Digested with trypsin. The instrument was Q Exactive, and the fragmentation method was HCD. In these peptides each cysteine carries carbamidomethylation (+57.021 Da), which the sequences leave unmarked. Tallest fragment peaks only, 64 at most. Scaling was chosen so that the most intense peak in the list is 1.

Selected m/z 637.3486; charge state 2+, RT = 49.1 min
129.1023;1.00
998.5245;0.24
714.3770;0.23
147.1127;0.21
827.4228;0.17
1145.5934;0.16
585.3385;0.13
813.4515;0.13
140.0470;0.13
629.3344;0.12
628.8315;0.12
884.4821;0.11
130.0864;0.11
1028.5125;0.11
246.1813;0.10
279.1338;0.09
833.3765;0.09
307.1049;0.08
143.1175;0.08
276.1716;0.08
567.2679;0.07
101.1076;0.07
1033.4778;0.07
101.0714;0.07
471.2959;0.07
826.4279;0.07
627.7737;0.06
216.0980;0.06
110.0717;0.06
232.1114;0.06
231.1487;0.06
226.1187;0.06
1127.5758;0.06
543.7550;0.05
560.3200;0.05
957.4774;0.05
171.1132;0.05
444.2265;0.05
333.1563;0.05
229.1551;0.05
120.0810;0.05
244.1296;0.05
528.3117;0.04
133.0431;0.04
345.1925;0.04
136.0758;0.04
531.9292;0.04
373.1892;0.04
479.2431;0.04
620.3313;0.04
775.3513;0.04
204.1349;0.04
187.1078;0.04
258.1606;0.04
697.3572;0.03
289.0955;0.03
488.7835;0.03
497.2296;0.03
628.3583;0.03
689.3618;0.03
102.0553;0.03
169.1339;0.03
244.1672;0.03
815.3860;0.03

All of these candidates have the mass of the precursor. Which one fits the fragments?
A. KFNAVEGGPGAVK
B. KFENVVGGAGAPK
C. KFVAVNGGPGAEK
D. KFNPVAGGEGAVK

KFNAVEGGPGAVK (A). Match counts for b and y ions: 17 for A, 6 for B, 5 for C and 10 for D.

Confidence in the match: near certain
Explained peaks: {"101.1076": "a1", "102.0553": "imm E", "120.0810": "imm F", "129.1023": "y1-H2O", "130.0864": "y1-NH3", "143.1175": "AV-CO internal", "147.1127": "y1", "171.1132": "AV internal", "226.1187": "PGA internal", "229.1551": "y2-NH3", "246.1813": "y2", "258.1606": "b2-H2O", "276.1716": "b2", "333.1563": "FNA internal", "373.1892": "b3-NH3", "444.2265": "b4-NH3", "471.2959": "y5", "479.2431": "b10++", "528.3117": "y6", "560.3200": "b5", "585.3385": "y7", "628.8315": "precursor-NH3++", "629.3344": "precursor-NH3++ 13C", "689.3618": "b6", "697.3572": "y8-NH3", "714.3770": "y8", "813.4515": "y9", "884.4821": "y10", "957.4774": "b10", "998.5245": "y11", "1028.5125": "b11", "1127.5758": "b12", "1145.5934": "y12"}